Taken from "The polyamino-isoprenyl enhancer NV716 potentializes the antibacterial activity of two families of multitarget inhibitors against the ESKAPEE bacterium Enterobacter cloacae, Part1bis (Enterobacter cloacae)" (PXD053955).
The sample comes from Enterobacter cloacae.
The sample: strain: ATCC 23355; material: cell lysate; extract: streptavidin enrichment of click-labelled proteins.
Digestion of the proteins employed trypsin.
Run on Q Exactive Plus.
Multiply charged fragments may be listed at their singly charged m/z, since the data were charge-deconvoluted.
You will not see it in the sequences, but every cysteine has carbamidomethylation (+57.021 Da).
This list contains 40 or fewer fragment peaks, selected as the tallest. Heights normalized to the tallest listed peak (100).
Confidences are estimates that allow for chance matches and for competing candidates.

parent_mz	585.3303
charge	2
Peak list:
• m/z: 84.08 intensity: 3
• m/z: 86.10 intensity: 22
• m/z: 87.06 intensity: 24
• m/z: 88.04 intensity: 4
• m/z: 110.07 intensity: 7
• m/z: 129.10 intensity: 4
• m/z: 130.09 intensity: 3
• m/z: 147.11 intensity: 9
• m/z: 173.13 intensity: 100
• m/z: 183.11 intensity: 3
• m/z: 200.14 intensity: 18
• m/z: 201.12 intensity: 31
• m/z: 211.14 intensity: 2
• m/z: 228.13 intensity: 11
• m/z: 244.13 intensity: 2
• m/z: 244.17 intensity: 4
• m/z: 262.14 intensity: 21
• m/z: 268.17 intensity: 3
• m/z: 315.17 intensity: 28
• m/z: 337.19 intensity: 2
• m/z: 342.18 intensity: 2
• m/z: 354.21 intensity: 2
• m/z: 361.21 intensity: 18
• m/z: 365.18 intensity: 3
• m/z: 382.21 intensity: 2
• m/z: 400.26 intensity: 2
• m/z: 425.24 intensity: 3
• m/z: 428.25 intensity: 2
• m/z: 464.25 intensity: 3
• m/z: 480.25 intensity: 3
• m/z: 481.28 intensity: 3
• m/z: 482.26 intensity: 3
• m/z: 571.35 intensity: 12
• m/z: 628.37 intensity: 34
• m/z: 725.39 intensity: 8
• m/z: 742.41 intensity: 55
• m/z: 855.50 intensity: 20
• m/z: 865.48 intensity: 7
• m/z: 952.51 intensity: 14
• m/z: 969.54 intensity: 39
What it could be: {"SLNLNGPIVDK": 0.99}
Mods: none
Molecular formula: C51H88N14O17
Calculated monoisotopic mass: 1168.6452 Da
Mass error: +0.7 ppm
Share of listed intensity explained: 93%
Cleavages seen: 8 of 10
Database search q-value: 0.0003
Matched peaks:
y1 147.11
y2 262.14
y3 361.21
y5 571.35
y6 628.37
y7 742.41
y8 855.50
y9 969.54
b2 201.12
b3 315.17
b4 428.25
y1-18 129.10
y1-17 130.09
y2-18 244.13
y7-17 725.39
y9-17 952.51
b2-18 183.11
a2 173.13
a4 400.26
internal-LN-28 200.14
internal-PI 211.14
internal-LN 228.13
internal-GPI 268.17
internal-NLN 342.18
internal-LNGP 382.21
internal-PIVD 425.24
immonium K-17 84.08
immonium L/I 86.10
immonium N 87.06
immonium D 88.04